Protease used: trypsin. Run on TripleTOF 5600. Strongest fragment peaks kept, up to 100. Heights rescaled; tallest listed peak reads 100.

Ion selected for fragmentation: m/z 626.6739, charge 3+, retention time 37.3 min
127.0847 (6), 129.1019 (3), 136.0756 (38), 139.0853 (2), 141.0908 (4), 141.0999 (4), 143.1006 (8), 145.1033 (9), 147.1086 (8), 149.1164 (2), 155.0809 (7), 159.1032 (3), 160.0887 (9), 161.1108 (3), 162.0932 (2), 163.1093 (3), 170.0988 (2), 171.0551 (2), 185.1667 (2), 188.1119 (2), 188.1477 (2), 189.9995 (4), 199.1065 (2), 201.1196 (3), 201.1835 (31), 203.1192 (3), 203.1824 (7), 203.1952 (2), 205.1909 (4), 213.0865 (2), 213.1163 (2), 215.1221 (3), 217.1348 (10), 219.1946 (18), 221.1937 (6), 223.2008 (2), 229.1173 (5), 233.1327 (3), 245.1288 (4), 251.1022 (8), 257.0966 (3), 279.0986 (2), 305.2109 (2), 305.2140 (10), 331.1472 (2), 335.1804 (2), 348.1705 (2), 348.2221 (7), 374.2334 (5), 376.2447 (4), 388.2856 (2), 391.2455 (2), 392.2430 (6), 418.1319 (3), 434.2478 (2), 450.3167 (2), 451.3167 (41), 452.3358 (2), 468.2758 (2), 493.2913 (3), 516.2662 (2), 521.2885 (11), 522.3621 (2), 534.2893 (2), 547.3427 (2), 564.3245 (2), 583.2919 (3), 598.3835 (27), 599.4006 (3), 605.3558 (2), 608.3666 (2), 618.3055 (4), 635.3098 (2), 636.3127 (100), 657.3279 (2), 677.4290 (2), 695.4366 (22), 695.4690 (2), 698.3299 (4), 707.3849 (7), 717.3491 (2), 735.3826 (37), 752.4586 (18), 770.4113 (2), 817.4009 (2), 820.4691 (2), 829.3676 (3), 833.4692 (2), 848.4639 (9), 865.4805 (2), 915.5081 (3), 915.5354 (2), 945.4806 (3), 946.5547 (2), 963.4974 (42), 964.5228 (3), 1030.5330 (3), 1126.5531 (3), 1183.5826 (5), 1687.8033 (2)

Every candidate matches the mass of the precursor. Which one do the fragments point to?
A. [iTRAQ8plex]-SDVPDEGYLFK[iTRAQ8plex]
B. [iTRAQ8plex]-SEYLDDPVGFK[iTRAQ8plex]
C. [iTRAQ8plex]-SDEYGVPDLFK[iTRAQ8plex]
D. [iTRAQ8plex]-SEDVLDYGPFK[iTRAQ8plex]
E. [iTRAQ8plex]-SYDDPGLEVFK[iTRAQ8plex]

D: [iTRAQ8plex]-SEDVLDYGPFK[iTRAQ8plex]. Matched b and y ion counts: 3 for A, 4 for B, 4 for C, 13 for D and 3 for E.

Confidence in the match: secure
Assigned peaks: 127.08 (GP-28 internal); 136.08 (imm(Y)); 155.08 (GP internal); 217.13 (PF-28 internal); 229.12 (LD internal); 245.13 (PF internal); 251.10 (DY-28 internal); 279.10 (DY internal); 305.21 (intact tag); 348.22 (y3^2); 392.24 (b1); 451.32 (y1); 493.29 (a2); 521.29 (b2); 598.38 (y2); 618.31 (b3-18); 636.31 (b3); 677.43 (y3-18); 695.44 (y3); 707.38 (a4); 735.38 (b4); 752.46 (y4); 820.47 (a5); 848.46 (b5); 945.48 (b6-18); 963.50 (b6); 1126.55 (b7); 1183.58 (b8)